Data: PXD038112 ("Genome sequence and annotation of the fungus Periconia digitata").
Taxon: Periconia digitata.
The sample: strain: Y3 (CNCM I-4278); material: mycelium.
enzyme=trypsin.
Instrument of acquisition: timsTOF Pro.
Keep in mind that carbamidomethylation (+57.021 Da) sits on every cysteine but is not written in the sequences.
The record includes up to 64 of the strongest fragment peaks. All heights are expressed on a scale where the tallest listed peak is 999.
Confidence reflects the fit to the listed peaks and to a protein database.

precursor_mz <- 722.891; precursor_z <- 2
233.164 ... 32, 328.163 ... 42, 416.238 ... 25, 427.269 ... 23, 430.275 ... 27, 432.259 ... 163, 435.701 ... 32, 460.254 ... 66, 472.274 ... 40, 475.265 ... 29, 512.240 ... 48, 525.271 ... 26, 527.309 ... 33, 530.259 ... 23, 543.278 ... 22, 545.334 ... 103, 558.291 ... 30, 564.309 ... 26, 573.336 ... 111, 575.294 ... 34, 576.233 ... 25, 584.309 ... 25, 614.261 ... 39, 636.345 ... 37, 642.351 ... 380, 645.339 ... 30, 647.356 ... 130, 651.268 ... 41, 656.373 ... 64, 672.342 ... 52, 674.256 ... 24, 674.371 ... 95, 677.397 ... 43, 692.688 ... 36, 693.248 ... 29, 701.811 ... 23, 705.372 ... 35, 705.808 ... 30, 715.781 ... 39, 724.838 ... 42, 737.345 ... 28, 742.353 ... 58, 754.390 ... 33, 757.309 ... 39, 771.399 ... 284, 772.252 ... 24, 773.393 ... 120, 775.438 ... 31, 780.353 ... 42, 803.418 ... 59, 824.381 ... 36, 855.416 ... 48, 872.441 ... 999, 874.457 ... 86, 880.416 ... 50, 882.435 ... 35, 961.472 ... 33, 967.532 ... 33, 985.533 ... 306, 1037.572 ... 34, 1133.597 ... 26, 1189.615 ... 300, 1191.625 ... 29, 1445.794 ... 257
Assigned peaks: 430.275 [y4] | 642.351 [y6] | 771.399 [y7] | 872.441 [y8] | 985.533 [y9] | 1189.615 [y11] | 460.254 [b5] | 573.336 [b6] | 803.418 [b8] | 855.416 [y8-NH3] | 558.291 [y10-NH3++] | 656.373 [b7-H2O] | 432.259 [a5]
Likeliest peptide: GVVGFLTEPDAALR [probable, 90%]
PTMs: none
Elemental formula: C65H105N17O20
Bonds covered: 6 of 13
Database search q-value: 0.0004
Observed mass: 1443.767 Da
Order taken from the database: G1-V3, G4-F5, P9-D10, A11-R14